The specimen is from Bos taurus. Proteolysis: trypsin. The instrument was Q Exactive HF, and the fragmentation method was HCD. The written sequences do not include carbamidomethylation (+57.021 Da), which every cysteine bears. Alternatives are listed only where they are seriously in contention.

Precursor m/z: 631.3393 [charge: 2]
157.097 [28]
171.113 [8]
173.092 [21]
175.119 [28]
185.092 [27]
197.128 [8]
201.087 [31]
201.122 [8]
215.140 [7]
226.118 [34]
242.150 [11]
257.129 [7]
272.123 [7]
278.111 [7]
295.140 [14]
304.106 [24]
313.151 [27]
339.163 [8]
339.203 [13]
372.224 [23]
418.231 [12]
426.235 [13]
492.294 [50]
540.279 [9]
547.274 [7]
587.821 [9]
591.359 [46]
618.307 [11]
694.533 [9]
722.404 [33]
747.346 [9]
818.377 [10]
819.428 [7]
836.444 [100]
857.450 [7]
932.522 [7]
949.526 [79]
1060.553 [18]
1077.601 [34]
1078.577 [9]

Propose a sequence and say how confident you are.
SPQLNMVGLFR (secure)

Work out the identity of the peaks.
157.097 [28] a2
171.113 [8] internal-GL
173.092 [21] none
175.119 [28] y1
185.092 [27] b2
197.128 [8] none
201.087 [31] none
201.122 [8] none
215.140 [7] none
226.118 [34] internal-PQ
242.150 [11] internal-QL
257.129 [7] none
272.123 [7] none
278.111 [7] none
295.140 [14] b3-H2O
304.106 [24] none
313.151 [27] b3
339.163 [8] none
339.203 [13] internal-PQL
372.224 [23] none
418.231 [12] none
426.235 [13] b4
492.294 [50] y4
540.279 [9] b5
547.274 [7] none
587.821 [9] y10^2
591.359 [46] y5
618.307 [11] none
694.533 [9] none
722.404 [33] y6
747.346 [9] none
818.377 [10] none
819.428 [7] y7-NH3
836.444 [100] y7
857.450 [7] none
932.522 [7] none
949.526 [79] y8
1060.553 [18] y9-NH3
1077.601 [34] y9
1078.577 [9] none

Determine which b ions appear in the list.
b2, b3, b4 and b5.